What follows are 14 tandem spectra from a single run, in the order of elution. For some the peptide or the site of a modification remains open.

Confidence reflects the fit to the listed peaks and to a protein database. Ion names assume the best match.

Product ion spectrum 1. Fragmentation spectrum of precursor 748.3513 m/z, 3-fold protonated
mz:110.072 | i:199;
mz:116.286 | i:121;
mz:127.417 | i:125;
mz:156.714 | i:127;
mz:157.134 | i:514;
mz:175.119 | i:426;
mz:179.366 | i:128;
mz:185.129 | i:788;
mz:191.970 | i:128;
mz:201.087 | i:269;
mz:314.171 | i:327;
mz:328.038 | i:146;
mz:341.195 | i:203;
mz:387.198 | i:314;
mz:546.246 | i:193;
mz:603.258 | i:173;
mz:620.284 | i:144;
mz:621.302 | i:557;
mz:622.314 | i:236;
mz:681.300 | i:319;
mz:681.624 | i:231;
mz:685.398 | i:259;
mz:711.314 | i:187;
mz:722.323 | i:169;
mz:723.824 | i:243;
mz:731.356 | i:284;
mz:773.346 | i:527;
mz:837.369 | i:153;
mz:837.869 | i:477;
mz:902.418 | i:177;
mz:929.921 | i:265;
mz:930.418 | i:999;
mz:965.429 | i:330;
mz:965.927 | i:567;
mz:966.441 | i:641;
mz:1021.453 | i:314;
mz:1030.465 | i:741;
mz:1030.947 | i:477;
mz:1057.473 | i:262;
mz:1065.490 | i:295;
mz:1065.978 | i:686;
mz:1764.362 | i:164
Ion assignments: 175.12 y1 +R; 387.20 y3 +PD; 621.30 y5 +PH; 1065.49 y9; 837.37 y14++; 929.92 y16++ +GQ; 965.43 y17++ +A; 185.13 b2 +IA; 314.17 b3 +E; 1021.45 y18-NH3++; 157.13 a2; 110.07 Imm-H; 965.93 y17++ iso1
Possible identities:
  IAEAGQEVENHGYSHPHPDR | 90%
Error: +7.5 ppm
Explained intensity: 36%
Protein: Glycoside hydrolase/deacetylase, beta/alpha-barrel (DEACI_0966, A0A8S0X0E3)

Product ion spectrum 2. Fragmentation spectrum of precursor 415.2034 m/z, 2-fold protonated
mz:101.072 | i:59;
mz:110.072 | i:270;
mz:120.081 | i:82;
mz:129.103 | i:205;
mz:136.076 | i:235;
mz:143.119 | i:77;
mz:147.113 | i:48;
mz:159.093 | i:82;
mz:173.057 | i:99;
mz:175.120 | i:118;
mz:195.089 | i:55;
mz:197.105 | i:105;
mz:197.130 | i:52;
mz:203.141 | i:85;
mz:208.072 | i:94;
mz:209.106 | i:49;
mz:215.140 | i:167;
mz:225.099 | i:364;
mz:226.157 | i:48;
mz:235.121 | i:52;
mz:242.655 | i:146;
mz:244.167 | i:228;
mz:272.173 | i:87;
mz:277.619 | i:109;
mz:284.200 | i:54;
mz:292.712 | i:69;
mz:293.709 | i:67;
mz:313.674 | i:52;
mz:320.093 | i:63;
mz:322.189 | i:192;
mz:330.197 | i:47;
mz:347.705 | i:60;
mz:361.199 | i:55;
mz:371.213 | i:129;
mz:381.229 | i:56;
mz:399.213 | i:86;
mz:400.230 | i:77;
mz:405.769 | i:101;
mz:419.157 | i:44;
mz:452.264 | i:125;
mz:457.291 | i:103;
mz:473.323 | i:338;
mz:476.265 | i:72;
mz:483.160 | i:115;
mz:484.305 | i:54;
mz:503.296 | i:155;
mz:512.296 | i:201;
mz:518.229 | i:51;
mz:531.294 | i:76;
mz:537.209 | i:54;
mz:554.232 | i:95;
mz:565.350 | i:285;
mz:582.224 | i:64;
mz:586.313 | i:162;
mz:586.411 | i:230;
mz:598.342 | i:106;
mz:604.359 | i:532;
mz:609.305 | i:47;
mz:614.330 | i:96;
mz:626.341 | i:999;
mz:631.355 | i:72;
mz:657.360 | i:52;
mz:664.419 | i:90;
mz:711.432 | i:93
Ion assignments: 175.12 y1 +R; 272.17 y2 +P; 400.23 y3 +Q; 586.31 y4 +W; 173.06 b2 +DG; 101.07 Imm-Q; 159.09 Imm-W
Possible identities:
  DGAWQPR | 90%
Error: +5.3 ppm
Explained intensity: 8%
Protein: Fumarase/histidase, N-terminal (DEACI_1139, A0A8S0XAZ0)
Looks chimeric with: YGM[Oxidation]DVVLAHPK (3+, m/z 415.88): 147.11 y1; 244.17 y2; 381.23 y3; 452.26 y4; 483.16 b4; 565.35 y5; 582.22 b5; 664.42 y6

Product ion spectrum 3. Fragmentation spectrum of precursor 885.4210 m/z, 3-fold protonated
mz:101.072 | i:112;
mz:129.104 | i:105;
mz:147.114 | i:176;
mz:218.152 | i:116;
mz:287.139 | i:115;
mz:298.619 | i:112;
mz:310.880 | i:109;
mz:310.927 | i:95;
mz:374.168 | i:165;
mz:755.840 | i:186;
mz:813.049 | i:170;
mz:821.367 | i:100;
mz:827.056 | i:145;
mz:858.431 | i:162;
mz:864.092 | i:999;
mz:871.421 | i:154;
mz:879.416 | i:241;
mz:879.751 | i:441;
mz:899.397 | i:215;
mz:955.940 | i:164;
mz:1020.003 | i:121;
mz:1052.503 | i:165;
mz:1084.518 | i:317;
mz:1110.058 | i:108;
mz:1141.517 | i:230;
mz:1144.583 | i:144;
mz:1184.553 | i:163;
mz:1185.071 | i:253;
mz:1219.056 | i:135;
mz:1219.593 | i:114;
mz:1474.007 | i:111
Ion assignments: 147.11 y1 +K; 218.15 y2 +A; 755.84 y13++; 899.40 y16++ +TAD; 955.94 y17++ +I; 1020.00 y18++ +K; 1084.52 y19++ +E; 1184.55 y21++ +SI; 287.14 b3 +TGQ; 374.17 b4 +S; 1144.58 b11; 1219.06 b22++; 129.10 y1-H2O; 1052.50 y19-CH4SO++; 864.09 prec-CH4SO+++; 879.42 prec-H2O+++; 879.75 prec-NH3+++; 101.07 Imm-Q
Possible identities:
  TGQSIEKITADTDRDHYM[Oxidation]TAGEAK | 90%
Error: +4.6 ppm
Explained intensity: 69%
Protein: ATP-dependent Clp protease proteolytic subunit (clpP, A0A8S0WKV6)

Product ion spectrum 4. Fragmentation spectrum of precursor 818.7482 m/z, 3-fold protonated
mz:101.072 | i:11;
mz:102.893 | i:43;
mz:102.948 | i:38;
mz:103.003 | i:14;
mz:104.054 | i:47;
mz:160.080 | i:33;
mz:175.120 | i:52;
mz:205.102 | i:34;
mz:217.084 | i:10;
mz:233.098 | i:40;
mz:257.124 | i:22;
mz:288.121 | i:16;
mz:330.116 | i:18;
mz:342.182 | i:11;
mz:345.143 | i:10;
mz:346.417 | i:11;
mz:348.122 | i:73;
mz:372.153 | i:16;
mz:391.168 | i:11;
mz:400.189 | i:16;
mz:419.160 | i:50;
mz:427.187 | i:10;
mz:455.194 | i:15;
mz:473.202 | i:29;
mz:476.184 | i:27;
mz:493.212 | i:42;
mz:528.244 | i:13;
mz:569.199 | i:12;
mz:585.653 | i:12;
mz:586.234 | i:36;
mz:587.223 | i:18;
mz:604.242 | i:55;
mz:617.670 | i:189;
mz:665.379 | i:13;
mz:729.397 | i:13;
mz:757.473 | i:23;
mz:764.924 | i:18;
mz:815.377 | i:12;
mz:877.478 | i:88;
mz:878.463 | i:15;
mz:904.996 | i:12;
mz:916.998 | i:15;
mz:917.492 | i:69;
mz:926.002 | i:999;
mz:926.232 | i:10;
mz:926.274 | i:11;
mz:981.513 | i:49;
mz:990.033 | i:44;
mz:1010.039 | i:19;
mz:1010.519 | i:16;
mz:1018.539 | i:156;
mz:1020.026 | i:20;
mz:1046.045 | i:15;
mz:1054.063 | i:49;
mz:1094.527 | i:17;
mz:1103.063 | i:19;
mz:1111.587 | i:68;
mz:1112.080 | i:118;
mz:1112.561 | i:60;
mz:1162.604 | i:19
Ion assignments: 175.12 y1 +R; 757.47 y7; 729.40 y13++; 764.92 y14++ +A; 877.48 y16++ +PQ; 926.00 y17++ +P; 990.03 y18++ +Q; 1018.54 y19++ +G; 1054.06 y20++ +A; 1111.59 y21++ +D; 233.10 b2 +MT; 348.12 b3 +D; 419.16 b4 +A; 476.18 b5 +G; 604.24 b6 +Q; 917.00 y17-H2O++; 917.49 y17-NH3++; 981.51 y18-NH3++; 1010.04 y19-NH3++; 1103.06 y21-NH3++; 330.12 b3-H2O; 586.23 b6-H2O; 587.22 b6-NH3; 205.10 a2; 391.17 a4; 217.08 internal TD; 257.12 internal AGQ; 288.12 internal TDA; 345.14 internal TDAG; 372.15 internal DAGQ; 101.07 Imm-Q; 104.05 Imm-M; 1112.08 y21++ iso1
Possible identities:
  MTDAGQPPQAEATRQDVLGANKR | 90%
Error: +6.0 ppm
Explained intensity: 76%
Protein: Glycoside hydrolase superfamily (DEACI_0510, A0A8S0XAI4)

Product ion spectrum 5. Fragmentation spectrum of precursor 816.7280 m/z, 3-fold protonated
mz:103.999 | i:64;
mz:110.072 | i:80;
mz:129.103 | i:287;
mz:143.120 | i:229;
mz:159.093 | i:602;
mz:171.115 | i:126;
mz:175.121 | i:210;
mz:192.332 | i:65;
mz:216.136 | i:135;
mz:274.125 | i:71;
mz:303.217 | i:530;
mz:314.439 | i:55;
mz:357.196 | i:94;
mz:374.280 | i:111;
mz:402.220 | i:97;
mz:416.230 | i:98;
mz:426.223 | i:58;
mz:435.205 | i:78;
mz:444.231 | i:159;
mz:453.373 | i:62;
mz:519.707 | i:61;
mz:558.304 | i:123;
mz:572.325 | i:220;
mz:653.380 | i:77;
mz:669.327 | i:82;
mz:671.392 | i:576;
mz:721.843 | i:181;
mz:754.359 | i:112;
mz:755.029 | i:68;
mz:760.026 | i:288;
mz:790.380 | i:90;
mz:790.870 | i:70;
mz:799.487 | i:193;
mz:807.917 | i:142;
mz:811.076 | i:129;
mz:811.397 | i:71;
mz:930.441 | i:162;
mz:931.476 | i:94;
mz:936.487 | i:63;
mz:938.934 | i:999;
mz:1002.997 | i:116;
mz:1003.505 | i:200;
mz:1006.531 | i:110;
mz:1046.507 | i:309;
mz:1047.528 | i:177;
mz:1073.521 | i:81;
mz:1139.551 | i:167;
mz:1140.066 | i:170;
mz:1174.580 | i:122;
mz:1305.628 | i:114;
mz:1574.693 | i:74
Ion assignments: 175.12 y1 +R; 303.22 y2 +K; 402.22 y6++; 931.48 y7 +Q; 1174.58 y9 +NE; 1305.63 y10 +M; 721.84 y11++ +H; 790.38 y12++ +H; 938.93 y15++ +PAE; 1003.00 y16++ +K; 1046.51 y17++ +S; 1139.55 y18++ +W; 171.12 b2 +AV; 357.20 b3 +W; 444.23 b4 +S; 572.33 b5 +K; 1006.53 b9; 930.44 y15-NH3++; 426.22 b8-H2O++; 143.12 a2; 216.14 internal SK; 274.13 internal WS; 435.21 internal PAEH; 110.07 Imm-H; 159.09 Imm-W; 1003.51 y16++ iso1
Possible identities:
  AVWSKPAEHHMNEQAWQDKR | 90%
Error: +2.8 ppm
Explained intensity: 62%
Protein: GTP 3',8-cyclase (moaA, A0A8S0X4F2)

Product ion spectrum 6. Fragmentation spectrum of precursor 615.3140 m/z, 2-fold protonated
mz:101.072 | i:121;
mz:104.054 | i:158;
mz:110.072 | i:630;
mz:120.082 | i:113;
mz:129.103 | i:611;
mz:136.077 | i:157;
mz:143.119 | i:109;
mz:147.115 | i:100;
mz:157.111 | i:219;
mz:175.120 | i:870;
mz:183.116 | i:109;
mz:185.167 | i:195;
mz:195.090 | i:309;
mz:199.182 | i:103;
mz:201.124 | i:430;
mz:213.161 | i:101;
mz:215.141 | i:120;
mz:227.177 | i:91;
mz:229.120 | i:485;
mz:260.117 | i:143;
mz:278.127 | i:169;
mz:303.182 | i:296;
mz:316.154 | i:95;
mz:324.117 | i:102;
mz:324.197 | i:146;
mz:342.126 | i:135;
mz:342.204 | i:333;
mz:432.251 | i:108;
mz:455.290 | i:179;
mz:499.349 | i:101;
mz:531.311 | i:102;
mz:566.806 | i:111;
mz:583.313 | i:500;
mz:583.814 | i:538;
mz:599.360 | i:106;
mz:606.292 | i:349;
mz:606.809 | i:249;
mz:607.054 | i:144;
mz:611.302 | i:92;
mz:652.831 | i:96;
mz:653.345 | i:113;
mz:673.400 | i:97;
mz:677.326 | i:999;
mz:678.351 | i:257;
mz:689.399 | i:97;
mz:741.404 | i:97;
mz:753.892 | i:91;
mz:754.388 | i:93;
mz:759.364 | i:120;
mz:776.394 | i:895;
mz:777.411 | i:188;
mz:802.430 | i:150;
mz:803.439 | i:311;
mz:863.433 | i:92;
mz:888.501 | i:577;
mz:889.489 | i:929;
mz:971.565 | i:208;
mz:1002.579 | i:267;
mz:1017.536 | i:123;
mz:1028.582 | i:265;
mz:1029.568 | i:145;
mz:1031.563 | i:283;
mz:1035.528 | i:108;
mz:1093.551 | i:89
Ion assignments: 175.12 y1 +R; 303.18 y3 +GA; 678.35 y6 +FLD; 888.50 y8 +PL; 1035.53 y9 +M[Oxidation]; 195.09 b2 +HG; 342.13 b3 +M[Oxidation]; 157.11 y1-H2O; 1017.54 y9-H2O; 278.13 b3-CH4SO; 324.12 b3-H2O; 583.31 prec-CH4SO++; 606.29 prec-H2O++; 606.81 prec-NH3++; 104.05 Imm-M; 110.07 Imm-H; 120.08 Imm-F; 583.81 prec-CH4SO++ iso1
Possible identities:
  HGM[Oxidation]PLFLDGAR | 98%
Error: +9.1 ppm
Explained intensity: 36%
Protein: Threonine aldolase (DEACI_2812, A0A8S0W994)
Looks chimeric with: EVILVAQDTSR (2+, m/z 615.84): 229.12 b2; 342.20 b3; 455.29 b4; 677.33 y6; 776.39 y7

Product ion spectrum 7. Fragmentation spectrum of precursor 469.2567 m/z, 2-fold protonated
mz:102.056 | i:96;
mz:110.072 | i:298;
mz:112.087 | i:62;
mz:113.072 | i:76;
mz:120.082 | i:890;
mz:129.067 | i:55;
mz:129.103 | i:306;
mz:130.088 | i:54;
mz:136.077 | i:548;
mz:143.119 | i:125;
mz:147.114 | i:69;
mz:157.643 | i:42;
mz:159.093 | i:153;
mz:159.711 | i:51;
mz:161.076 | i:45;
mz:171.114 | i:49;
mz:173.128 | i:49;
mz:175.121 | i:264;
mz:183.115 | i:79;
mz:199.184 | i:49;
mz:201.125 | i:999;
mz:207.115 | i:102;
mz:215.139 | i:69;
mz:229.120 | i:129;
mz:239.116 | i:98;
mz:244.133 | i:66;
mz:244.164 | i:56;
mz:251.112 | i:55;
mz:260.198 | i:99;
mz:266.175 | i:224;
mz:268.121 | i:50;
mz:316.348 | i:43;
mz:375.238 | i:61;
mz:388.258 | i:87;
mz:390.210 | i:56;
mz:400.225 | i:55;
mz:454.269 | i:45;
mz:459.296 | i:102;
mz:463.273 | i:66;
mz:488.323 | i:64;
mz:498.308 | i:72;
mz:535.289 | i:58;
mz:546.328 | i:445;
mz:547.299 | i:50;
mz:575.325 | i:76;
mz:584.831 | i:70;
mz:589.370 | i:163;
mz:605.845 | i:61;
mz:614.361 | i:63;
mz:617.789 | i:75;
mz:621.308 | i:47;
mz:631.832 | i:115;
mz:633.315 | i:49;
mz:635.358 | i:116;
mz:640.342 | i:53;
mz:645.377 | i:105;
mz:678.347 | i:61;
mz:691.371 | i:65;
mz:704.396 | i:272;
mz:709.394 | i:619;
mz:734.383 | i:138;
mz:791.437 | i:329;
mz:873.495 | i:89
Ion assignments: 147.11 y1 +K; 260.20 y2 +L; 388.26 y4 +GA; 459.30 y5 +A; 546.33 y6 +S; 709.39 y7 +Y; 229.12 b2 +DL; 129.10 y1-H2O; 130.09 y1-NH3; 201.13 a2; 136.08 Imm-Y
Possible identities:
  DLYSAGALK | 99%
Error: +7.7 ppm
Explained intensity: 38%
Protein: Bacterial extracellular solute-binding protein (DEACI_4041, A0A8S0W5J7)

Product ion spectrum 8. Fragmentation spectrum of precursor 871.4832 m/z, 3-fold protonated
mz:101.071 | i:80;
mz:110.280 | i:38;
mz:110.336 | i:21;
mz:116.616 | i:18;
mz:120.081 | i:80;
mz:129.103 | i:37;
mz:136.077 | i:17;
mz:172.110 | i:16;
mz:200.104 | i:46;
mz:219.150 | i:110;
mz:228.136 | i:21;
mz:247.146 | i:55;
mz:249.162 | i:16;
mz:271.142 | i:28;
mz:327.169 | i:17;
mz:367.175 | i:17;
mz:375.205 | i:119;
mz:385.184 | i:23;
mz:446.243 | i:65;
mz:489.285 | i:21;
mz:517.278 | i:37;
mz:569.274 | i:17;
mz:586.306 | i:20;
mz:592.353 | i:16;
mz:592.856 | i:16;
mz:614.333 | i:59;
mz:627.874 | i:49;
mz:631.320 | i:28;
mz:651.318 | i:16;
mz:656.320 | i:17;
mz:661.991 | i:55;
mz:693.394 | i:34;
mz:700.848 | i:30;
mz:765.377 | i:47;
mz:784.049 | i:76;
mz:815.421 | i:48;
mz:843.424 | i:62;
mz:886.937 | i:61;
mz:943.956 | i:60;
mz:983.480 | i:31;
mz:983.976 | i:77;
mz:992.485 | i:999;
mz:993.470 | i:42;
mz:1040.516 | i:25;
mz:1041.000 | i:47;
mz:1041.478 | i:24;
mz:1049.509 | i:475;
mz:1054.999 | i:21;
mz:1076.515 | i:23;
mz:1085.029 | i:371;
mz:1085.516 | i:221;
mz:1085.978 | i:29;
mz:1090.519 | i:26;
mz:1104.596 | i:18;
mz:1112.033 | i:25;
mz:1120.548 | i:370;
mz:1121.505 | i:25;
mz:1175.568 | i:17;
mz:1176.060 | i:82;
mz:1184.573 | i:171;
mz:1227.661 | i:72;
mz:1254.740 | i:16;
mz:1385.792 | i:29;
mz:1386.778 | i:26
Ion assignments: 1227.66 y12; 614.33 y12++; 1104.60 y22++; 592.35 b11++; 1254.74 b12 +A; 627.87 b12++; 1385.79 b13 +M; 693.39 b13++; 129.10 y1-H2O; 249.16 a2; 101.07 Imm-Q; 136.08 Imm-Y; 592.86 b11++ iso1
Possible identities:
  YLKGQGRPLAVAMPGNTAEVAEIVK | 60%
  none of these | 40%
Looks chimeric with: FVQAANPNSGVEVSNLGDRFYSSR (3+, m/z 872.10): 247.15 b2; 375.21 b3; 446.24 b4; 517.28 b5; 631.32 b6; 815.42 y6

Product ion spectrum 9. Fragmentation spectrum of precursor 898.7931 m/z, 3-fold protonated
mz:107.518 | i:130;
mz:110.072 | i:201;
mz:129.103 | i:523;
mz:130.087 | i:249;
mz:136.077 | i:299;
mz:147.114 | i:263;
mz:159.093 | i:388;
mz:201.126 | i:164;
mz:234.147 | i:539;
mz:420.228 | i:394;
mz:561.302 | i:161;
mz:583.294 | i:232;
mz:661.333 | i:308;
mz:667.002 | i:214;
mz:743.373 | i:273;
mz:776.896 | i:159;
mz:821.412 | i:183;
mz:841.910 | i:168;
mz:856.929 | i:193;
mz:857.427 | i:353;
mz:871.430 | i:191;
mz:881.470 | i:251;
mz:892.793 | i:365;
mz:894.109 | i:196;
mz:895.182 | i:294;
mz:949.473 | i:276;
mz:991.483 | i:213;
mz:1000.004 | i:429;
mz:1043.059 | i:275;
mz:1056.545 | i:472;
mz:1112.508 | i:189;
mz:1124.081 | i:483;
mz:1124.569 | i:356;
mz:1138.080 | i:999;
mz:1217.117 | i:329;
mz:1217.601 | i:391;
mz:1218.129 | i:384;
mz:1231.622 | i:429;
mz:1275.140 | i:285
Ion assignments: 147.11 y1 +K; 234.15 y2 +S; 420.23 y3 +W; 583.29 y4 +Y; 841.91 y14++; 201.13 b2 +SL; 743.37 b6; 856.93 b14++; 949.47 b16++ +GQ; 1000.00 b17++ +T; 1056.55 b18++ +L; 1138.08 b19++ +Y; 129.10 y1-H2O; 130.09 y1-NH3; 881.47 b7-H2O; 1124.57 b9-NH3; 991.48 b17-NH3++; 892.79 prec-H2O+++; 136.08 Imm-Y; 159.09 Imm-W; 857.43 b14++ iso1
Possible identities:
  SLREQERLEESQLNGQTLYWSK | 90%
Error: +6.1 ppm
Explained intensity: 61%
Protein: Selenocysteine-specific elongation factor (DEACI_0437, A0A8S0W1S3)

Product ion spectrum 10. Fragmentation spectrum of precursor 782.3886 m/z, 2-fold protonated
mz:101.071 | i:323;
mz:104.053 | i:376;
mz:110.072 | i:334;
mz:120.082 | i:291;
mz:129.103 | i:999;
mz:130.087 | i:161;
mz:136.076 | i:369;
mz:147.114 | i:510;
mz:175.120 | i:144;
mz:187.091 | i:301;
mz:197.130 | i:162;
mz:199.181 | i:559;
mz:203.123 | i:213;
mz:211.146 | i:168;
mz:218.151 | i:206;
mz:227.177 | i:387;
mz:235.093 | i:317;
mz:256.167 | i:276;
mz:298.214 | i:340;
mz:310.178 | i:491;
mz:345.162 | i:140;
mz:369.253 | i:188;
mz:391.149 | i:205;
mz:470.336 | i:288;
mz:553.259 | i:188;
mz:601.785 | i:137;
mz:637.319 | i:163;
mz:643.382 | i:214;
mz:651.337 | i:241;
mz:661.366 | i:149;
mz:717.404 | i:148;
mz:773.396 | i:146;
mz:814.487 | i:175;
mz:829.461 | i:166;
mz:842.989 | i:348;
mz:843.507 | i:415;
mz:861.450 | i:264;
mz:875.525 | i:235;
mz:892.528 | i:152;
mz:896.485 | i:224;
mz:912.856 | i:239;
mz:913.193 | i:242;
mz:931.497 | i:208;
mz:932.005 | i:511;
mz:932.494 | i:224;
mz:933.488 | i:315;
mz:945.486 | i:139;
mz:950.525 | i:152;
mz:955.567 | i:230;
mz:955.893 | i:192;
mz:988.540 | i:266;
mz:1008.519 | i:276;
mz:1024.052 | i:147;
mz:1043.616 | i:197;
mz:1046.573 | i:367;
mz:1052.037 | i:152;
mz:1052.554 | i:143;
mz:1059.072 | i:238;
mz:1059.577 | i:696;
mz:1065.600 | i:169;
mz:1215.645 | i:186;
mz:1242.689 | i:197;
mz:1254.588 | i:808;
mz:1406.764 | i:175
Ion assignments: 147.11 y1 +K; 310.18 y2 +Y; 651.34 y10++; 861.45 b7; 1008.52 b8 +F; 1254.59 b10 +MD; 129.10 y1-H2O; 130.09 y1-NH3; 104.05 Imm-M; 120.08 Imm-F; 136.08 Imm-Y
Possible identities:
  FDRDLTLFMDYK | 90%
Error: +12.0 ppm
Explained intensity: 27%
Protein: Cytochrome-c oxidase (DEACI_0711, A0A8S0WEF1)
Looks chimeric with: MVNIAMHGHNPVLSEMVVAAAR (3+, m/z 783.07): 175.12 y1; 345.16 b3; 933.49 y9; 1046.57 y10; 1242.69 y12

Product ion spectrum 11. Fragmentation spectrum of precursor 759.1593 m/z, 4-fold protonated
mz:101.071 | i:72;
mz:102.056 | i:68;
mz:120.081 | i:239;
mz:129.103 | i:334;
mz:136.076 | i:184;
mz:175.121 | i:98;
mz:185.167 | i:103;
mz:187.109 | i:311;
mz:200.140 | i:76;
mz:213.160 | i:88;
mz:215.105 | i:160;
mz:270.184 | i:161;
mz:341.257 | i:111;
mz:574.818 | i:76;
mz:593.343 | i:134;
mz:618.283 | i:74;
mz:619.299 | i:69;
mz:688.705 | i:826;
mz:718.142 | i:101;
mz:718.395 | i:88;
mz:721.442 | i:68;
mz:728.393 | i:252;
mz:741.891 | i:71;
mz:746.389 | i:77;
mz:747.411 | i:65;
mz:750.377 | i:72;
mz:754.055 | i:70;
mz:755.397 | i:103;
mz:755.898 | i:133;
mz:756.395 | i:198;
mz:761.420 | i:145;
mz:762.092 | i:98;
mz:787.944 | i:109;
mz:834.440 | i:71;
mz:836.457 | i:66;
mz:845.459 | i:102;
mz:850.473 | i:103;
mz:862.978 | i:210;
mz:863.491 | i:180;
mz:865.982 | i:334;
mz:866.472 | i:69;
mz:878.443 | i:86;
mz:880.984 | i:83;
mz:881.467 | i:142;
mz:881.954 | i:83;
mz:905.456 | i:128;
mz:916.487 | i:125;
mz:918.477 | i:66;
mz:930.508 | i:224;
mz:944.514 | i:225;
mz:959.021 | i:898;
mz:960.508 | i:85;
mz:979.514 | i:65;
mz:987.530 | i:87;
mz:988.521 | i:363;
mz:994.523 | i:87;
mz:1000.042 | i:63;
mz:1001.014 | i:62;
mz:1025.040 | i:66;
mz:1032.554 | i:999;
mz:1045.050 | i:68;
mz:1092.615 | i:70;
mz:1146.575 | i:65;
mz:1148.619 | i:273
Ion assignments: 175.12 y1 +R; 618.28 y6; 988.52 y9 +KEL; 728.39 y13++; 862.98 y16++ +GVI; 944.51 y17++ +Y; 881.47 y24+++; 1146.58 b10; 959.02 b17++; 1000.04 y18-NH3++; 101.07 Imm-Q; 102.06 Imm-E; 136.08 Imm-Y
Possible identities:
  LDYNKAAELQYGVIPKLEKELGEAEGR | 90%
Error: +8.6 ppm
Explained intensity: 26%
Protein: Chaperone protein ClpB (clpB, A0A8S0WGE1)

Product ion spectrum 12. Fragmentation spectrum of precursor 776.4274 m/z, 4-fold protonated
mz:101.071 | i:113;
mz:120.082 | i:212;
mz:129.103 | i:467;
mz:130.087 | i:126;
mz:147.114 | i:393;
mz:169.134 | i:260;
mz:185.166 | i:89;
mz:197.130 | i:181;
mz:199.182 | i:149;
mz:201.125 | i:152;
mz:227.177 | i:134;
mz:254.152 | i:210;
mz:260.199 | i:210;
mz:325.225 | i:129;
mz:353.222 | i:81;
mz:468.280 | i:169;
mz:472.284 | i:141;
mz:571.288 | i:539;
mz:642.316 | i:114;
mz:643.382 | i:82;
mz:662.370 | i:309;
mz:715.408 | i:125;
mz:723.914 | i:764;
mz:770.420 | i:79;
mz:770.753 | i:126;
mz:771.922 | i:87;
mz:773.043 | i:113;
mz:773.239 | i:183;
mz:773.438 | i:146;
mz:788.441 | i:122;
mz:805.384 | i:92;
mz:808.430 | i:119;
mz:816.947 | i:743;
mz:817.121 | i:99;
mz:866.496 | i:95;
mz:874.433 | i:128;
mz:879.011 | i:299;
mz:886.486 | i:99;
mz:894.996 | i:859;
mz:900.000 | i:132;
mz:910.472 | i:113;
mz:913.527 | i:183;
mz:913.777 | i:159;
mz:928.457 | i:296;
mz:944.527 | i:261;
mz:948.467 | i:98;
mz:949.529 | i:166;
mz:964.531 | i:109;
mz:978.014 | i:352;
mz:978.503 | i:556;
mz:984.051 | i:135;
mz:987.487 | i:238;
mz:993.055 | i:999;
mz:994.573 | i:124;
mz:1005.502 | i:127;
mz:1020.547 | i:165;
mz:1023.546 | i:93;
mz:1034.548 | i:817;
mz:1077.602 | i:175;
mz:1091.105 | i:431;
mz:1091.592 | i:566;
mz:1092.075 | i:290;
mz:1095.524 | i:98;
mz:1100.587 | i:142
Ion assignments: 468.28 y3 +HRR; 723.91 y13++; 788.44 y14++ +E; 816.95 y15++ +G; 866.50 y16++ +V; 895.00 y17++ +G; 944.53 y18++ +V; 993.06 y19++ +P; 662.37 y19+++; 227.18 b2 +LI; 642.32 b6; 805.38 b7 +Y; 1005.50 b9 +IS; 715.41 y13-NH3++; 808.43 y15-NH3++; 886.49 y17-NH3++; 984.05 y19-H2O++; 987.49 b9-H2O; 1100.59 b10-H2O; 199.18 a2; 771.92 prec-H2O++++; 254.15 internal PVG; 353.22 internal PVGV; 101.07 Imm-Q
Possible identities:
  LIQDGDYISIPVGVGEPPALLTALSDHRR | 90%
Error: +9.5 ppm
Explained intensity: 41%
Protein: 4-hydroxybutyrate coenzyme A transferase (DEACI_1118, A0A8S0Y2A6)

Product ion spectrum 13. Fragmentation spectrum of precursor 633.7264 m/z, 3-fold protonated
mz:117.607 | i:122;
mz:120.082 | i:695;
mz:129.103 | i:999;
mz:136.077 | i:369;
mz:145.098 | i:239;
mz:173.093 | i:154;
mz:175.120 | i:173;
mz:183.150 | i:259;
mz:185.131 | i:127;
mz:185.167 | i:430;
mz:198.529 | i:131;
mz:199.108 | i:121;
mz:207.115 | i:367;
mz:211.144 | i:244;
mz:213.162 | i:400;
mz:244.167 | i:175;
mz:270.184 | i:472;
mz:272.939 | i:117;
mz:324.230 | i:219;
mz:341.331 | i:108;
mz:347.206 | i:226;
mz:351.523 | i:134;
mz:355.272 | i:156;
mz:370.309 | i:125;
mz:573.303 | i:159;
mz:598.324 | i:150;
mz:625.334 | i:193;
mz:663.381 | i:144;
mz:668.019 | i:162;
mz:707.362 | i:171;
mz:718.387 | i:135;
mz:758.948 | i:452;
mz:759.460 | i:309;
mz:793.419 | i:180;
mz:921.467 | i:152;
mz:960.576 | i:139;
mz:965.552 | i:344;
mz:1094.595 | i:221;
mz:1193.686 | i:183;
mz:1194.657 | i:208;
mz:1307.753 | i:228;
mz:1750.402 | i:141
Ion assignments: 965.55 y8; 1094.60 y9 +E; 1193.69 y10 +V; 758.95 y13++ +PII; 213.16 b2 +LV; 270.18 b3 +G; 129.10 y1-H2O; 185.17 a2; 324.23 internal IPI; 120.08 Imm-F; 136.08 Imm-Y
Possible identities:
  LVGIPIIVEGPVVFYRK | 90%
Error: +9.5 ppm
Explained intensity: 47%
Protein: Carbohydrate ABC transporter substrate-binding protein, CUT1 (DEACI_0061, A0A8S0Y4K7)

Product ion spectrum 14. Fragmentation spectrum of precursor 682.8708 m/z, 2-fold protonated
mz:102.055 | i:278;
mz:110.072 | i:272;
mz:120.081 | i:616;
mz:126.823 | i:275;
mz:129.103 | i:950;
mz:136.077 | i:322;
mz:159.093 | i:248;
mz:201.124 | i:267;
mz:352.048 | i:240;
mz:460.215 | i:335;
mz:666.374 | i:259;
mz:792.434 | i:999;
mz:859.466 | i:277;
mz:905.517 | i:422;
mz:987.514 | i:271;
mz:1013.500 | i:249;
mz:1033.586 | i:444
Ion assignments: 792.43 y7; 905.52 y8 +I; 1033.59 y9 +Q; 460.22 b4; 129.10 y1-H2O; 201.12 internal SI; 102.06 Imm-E; 120.08 Imm-F
Possible identities:
  MSIQIGAQFLEK | 90%
Error: +7.4 ppm
Explained intensity: 64%
Protein: Alanine dehydrogenase (DEACI_2540, A0A8S0WGR0)

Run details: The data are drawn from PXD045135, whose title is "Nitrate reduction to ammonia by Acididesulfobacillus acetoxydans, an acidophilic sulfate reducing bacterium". Material from Acididesulfobacillus acetoxydans was analysed. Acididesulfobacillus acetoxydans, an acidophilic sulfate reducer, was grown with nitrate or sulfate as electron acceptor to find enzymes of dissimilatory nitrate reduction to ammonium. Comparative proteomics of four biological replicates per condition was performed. Recorded for this sample: strain: DSM 29876; material: cells; medium: anoxic basal medium with glycerol and yeast extract; time: mid-exponential phase; treatment: nitrate as electron acceptor (20 mM nitrate). Cleavage enzyme: trypsin. Peptides were fragmented with HCD and the spectra were recorded on Orbitrap Exploris 480.